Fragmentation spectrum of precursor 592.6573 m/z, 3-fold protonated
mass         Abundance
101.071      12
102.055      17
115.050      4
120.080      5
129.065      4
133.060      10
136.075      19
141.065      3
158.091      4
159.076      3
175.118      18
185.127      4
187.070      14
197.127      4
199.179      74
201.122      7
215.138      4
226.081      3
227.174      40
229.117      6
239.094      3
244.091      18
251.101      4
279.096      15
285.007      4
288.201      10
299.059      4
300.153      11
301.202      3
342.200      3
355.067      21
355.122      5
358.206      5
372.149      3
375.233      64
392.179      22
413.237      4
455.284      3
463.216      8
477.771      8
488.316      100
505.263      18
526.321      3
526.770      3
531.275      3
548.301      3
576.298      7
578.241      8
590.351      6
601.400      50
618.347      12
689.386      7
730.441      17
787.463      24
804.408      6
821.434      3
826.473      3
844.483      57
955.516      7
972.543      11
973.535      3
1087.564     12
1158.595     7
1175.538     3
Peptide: LIYDLADQGGEILSLR
Confidence: 99%
Modified residues: none | Elemental formula: C79H130N20O26 | Theoretical neutral mass: 1774.9465 Da | Precursor error: +2.0 ppm | From protein: Histidine--tRNA ligase, cytoplasmic (AXG93_3415s1320, A0A176WGV7) | Protein positions: 619-634 | Protein's organism: Marchantia polymorpha | Stretches of unproven order: Y3-D4
Fragment matches: 101.071 (imm(Q)), 102.055 (imm(E)), 115.050 (internal-GG), 136.075 (imm(Y)), 158.091 (y1-NH3), 159.076 (internal-AD-CO), 175.118 (y1), 185.127 (internal-LA), 187.070 (internal-AD), 199.179 (a2), 201.122 (internal-LS), 227.174 (b2), 229.117 (internal-DL), 244.091 (internal-DQ), 251.101 (internal-YD-CO), 279.096 (internal-YD), 288.201 (y2), 300.153 (internal-DLA), 301.202 (y5++), 358.206 (y3-NH3), 372.149 (internal-ADQG), 375.233 (y3), 392.179 (internal-IYD), 413.237 (internal-GEIL), 463.216 (internal-YDLA), 477.771 (y9-H2O++), 488.316 (y4), 505.263 (b4), 590.351 (a5), 601.400 (y5), 618.347 (b5), 689.386 (b6), 730.441 (y6), 787.463 (y7), 804.408 (b7), 826.473 (y8-H2O), 844.483 (y8), 955.516 (y9-NH3), 972.543 (y9), 1087.564 (y10), 1158.595 (y11)

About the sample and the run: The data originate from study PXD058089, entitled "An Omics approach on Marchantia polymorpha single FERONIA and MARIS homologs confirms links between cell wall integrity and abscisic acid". Organism of origin: Marchantia polymorpha. Conditions of this sample: run type: fraction series; material: thallus with rhizoids; pooled conditions: Tak-1, Tak-2, Mpfer-1, Mpmri-1; extract: strong cation exchange fractionation; fraction: SCX fraction 7. Proteolysis: trypsin. Which instrument and fragmentation? Q Exactive Plus and HCD.